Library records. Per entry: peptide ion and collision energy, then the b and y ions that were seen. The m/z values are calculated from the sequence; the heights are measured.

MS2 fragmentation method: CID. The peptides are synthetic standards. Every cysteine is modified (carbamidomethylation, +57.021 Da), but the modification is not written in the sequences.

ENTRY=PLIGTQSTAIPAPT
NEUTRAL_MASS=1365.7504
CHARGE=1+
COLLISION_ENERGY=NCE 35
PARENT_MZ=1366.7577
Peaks
982.557 <1000> (b10), 869.473 <210> (b9), 1150.647 <210> (b12), 610.356 <60> (b6), 798.436 <30> (b8),
697.388 <20> (b7), 1079.609 <20> (b11), 1247.699 <20> (b13), 482.297 <10> (b5)

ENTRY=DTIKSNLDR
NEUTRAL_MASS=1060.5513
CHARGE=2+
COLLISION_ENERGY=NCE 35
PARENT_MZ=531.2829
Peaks
604.305 <1000> (y5), 473.769 <610> (y8 2+), 732.400 <560> (y6), 423.246 <350> (y7 2+), 366.704 <200> (y6 2+),
887.447 <160> (b8), 517.273 <150> (y4), 175.119 <110> (y1), 845.484 <80> (y7), 458.261 <70> (b4),
217.082 <60> (b2), 403.230 <50> (y3), 545.293 <40> (b5), 444.227 <30> (b8 2+), 659.336 <30> (b6),
772.420 <30> (b7), 290.146 <20> (y2), 330.166 <20> (b3), 302.656 <10> (y5 2+)

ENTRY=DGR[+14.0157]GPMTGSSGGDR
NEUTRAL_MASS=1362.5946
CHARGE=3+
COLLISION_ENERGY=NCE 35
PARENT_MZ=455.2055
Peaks
437.198 <1000> (b9 2+), 404.189 <400> (y4), 491.221 <260> (y5), 480.714 <230> (b10 2+), 393.682 <190> (b8 2+),
365.171 <180> (b7 2+), 347.167 <140> (y3), 578.253 <140> (y6), 368.665 <130> (y8 2+), 635.274 <130> (y7),
628.287 <120> (b6), 509.225 <80> (b11 2+), 314.647 <70> (b6 2+), 729.335 <60> (b7), 290.146 <50> (y2),
736.322 <40> (y8), 175.119 <30> (y1), 246.114 <30> (y5 2+), 497.247 <30> (b5), 595.249 <30> (b13 2+),
624.791 <30> (y13 2+), 786.356 <30> (b8), 318.141 <20> (y7 2+), 343.172 <20> (b3), 400.194 <20> (b4),
511.222 <20> (y11 2+), 537.735 <10> (b12 2+), 596.280 <10> (y12 2+), 873.388 <10> (b9)

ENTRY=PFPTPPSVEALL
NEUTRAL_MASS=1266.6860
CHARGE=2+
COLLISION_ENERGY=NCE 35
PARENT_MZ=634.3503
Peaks
825.472 <1000> (y8), 443.229 <813> (b4), 1023.572 <782> (y10), 823.435 <656> (b8), 445.266 <625> (y4),
245.128 <344> (b2), 544.334 <313> (y5), 1136.599 <188> (b11), 540.282 <156> (b5), 952.477 <156> (b9),
342.181 <125> (b3), 724.366 <125> (b7), 728.419 <62> (y7)

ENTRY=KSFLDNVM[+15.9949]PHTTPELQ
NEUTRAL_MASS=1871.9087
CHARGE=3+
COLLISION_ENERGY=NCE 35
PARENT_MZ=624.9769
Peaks
863.927 <1000> (b15 2+), 807.385 <759> (b14 2+), 694.337 <63> (b12 2+), 260.160 <51> (y2), 486.256 <38> (y4)

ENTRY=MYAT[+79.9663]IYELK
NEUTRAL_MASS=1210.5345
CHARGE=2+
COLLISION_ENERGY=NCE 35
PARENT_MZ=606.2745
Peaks
552.303 <1000> (y4), 917.438 <940> (y7), 295.111 <360> (b2), 540.754 <260> (y8 2+), 1080.501 <220> (y8),
665.387 <200> (y5), 260.197 <190> (y2), 846.401 <180> (y6), 366.148 <160> (b3), 389.239 <160> (y3),
952.352 <70> (b7), 459.223 <50> (y7 2+), 547.162 <50> (b4), 660.246 <50> (b5), 1065.436 <20> (b8),
823.310 <10> (b6)

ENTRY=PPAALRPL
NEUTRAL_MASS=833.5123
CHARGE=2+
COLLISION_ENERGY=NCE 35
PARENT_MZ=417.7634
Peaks
369.237 <1000> (y7 2+), 737.467 <200> (y7), 640.414 <160> (y6), 569.377 <120> (y5), 498.340 <50> (y4),
229.155 <40> (y2), 385.256 <30> (y3), 195.113 <20> (b2), 266.150 <20> (b3), 303.690 <20> (b6 2+),
337.187 <20> (b4), 352.216 <20> (b7 2+), 606.372 <20> (b6)

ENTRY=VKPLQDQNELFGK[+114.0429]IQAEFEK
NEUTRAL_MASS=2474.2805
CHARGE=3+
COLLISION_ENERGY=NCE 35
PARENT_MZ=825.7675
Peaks
1124.566 <1000> (y18 2+), 751.362 <420> (y6), 1163.605 <320> (y9), 1165.621 <310> (b10), 864.446 <290> (y7),
1165.095 <230> (b19 2+), 582.306 <210> (y9 2+), 623.304 <210> (y5), 712.383 <210> (y11 2+), 806.428 <210> (b13 2+),
655.841 <190> (y10 2+), 862.970 <170> (b14 2+), 681.393 <150> (b6), 1052.537 <150> (b9), 926.999 <140> (b15 2+),
1019.497 <140> (y16 2+), 1312.690 <140> (b11), 423.224 <130> (y3), 962.518 <130> (b16 2+), 1310.674 <130> (y10),
552.266 <120> (y4), 955.468 <120> (y15 2+), 656.848 <100> (b11 2+), 809.452 <100> (b7), 1027.039 <100> (b17 2+),
897.955 <90> (y14 2+), 553.796 <80> (y8 2+), 1100.573 <80> (b18 2+), 583.314 <70> (b10 2+), 923.495 <70> (b8),
1076.039 <70> (y17 2+), 1106.584 <70> (y8), 685.359 <60> (b12 2+), 276.155 <40> (y2), 566.366 <40> (b5),
526.772 <30> (b9 2+), 833.925 <30> (y13 2+), 1369.711 <30> (b12), 1423.758 <30> (y11), 276.637 <20> (y4 2+),
341.200 <20> (b6 2+), 376.185 <20> (y6 2+), 405.229 <20> (b7 2+), 432.727 <20> (y7 2+), 438.307 <20> (b4),
462.251 <20> (b8 2+), 1188.613 <20> (y19 2+), 1794.902 <20> (y14), 312.155 <10> (y5 2+), 776.904 <10> (y12 2+)

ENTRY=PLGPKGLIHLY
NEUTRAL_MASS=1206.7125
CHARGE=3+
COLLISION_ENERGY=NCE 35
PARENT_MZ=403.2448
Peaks
499.295 <1000> (y9 2+), 457.285 <820> (b9 2+), 513.827 <610> (b10 2+), 555.837 <290> (y10 2+), 182.081 <230> (y1),
295.165 <210> (y2), 545.308 <170> (y4), 211.144 <120> (b2), 493.313 <120> (b5), 715.414 <100> (y6),
247.160 <80> (b5 2+), 358.211 <70> (y6 2+), 268.166 <50> (b3), 422.258 <40> (y7 2+), 432.224 <40> (y3),
470.784 <40> (y8 2+), 332.213 <30> (b7 2+), 365.218 <30> (b4), 275.671 <20> (b6 2+), 329.700 <20> (y5 2+),
658.392 <20> (y5), 776.503 <20> (b8)

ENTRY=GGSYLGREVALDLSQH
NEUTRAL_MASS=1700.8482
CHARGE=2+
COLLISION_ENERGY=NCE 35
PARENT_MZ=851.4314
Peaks
1218.611 <1000> (b12), 1103.584 <720> (b11), 1546.786 <650> (b15), 599.278 <410> (y5), 919.463 <410> (b9),
484.251 <360> (y4), 1331.695 <360> (b13), 783.400 <350> (y7), 990.500 <330> (b10), 820.395 <320> (b8),
1418.727 <240> (b14), 712.362 <180> (y6), 371.167 <150> (y3), 1224.633 <100> (y11), 794.410 <90> (y14 2+),
609.809 <80> (b12 2+), 882.468 <70> (y8), 691.352 <60> (b7), 750.894 <60> (y13 2+), 669.362 <50> (y12 2+),
773.897 <50> (b15 2+), 822.921 <50> (y15 2+), 1011.511 <50> (y9), 284.135 <40> (y2), 612.820 <40> (y11 2+),
552.296 <30> (b11 2+), 666.351 <30> (b13 2+), 709.867 <30> (b14 2+), 495.754 <20> (b10 2+), 1337.717 <20> (y12),
535.251 <10> (b6), 584.309 <10> (y10 2+), 1167.612 <10> (y10)

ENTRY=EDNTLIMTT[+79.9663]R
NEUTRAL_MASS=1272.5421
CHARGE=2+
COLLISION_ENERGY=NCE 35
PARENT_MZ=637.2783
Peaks
588.221 <1000> (y4), 701.305 <480> (y5), 573.251 <180> (b5), 457.181 <120> (y3), 814.389 <110> (y6),
686.336 <80> (b6), 359.120 <60> (b3), 460.167 <40> (b4), 915.437 <30> (y7), 1029.480 <30> (y8),
1099.438 <30> (b9), 245.077 <20> (b2), 356.133 <20> (y2), 458.222 <20> (y7 2+), 515.244 <20> (y8 2+),
572.757 <20> (y9 2+), 817.376 <20> (b7), 918.424 <20> (b8), 1144.507 <10> (y9)

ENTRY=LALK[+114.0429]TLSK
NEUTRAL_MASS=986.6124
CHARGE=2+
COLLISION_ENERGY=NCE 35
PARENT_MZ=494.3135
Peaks
402.253 <1000> (y6 2+), 803.499 <570> (y6), 690.414 <400> (y5), 448.277 <320> (y4), 437.771 <290> (y7 2+),
185.128 <190> (b2), 754.482 <180> (b6), 540.350 <160> (b4), 234.145 <150> (y2), 874.536 <130> (y7),
841.514 <120> (b7), 347.229 <70> (y3), 298.213 <50> (b3), 641.398 <50> (b5), 270.679 <40> (b4 2+),
147.113 <20> (y1), 345.711 <20> (y5 2+)

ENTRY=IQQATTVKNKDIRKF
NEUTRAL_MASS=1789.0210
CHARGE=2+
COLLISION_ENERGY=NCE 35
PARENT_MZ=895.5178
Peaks
563.366 <1000> (y4), 812.978 <740> (b14 2+), 1227.669 <580> (b11), 1048.626 <260> (y8), 774.946 <160> (y13 2+),
748.931 <140> (b13 2+), 920.531 <140> (y7), 678.393 <120> (y5), 1147.695 <90> (y9), 1248.742 <90> (y10),
1112.642 <80> (b10), 1340.753 <70> (b12), 1349.790 <70> (y11), 806.488 <60> (y6), 710.917 <50> (y12 2+),
370.208 <40> (b3), 450.282 <40> (y3), 675.399 <40> (y11 2+), 742.409 <40> (b7), 984.547 <40> (b9),
1420.827 <40> (y12), 838.976 <30> (y14 2+), 441.246 <20> (b4), 542.293 <20> (b5), 614.338 <20> (b11 2+),
643.341 <20> (b6), 1548.886 <20> (y13), 294.181 <10> (y2), 870.504 <10> (b8)

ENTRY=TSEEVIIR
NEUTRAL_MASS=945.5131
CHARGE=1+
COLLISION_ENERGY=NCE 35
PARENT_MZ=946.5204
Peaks
629.398 <1000> (y5), 500.355 <870> (y4), 546.241 <280> (b5), 659.325 <240> (b6), 447.172 <130> (b4),
758.441 <80> (y6), 845.473 <60> (y7), 401.287 <50> (y3), 772.409 <40> (b7), 288.203 <30> (y2),
318.130 <20> (b3)